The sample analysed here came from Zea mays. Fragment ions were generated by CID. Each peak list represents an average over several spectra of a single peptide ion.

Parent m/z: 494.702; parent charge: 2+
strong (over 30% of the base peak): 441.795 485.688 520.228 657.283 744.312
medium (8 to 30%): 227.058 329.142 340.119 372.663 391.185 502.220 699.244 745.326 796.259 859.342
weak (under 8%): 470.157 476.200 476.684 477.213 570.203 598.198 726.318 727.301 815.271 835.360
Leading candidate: [Acetyl]-SDSHETDR 0.99
Formula: C37H57N13O19
Calculated mass: 987.3894 Da
Stretches of unproven order: D7-R8
Peaks accounted for:
520.228,y4
657.283,y5
744.312,y6
485.688,precursor-H2O^2
859.342,y7
745.326,y6 M+1
329.142,y5^2
391.185,y3
699.244,b6
372.663,y6^2
502.220,y4-H2O
227.058,b2-H2O
796.259,b7-H2O
340.119,DSH internal
570.203,a5
598.198,b5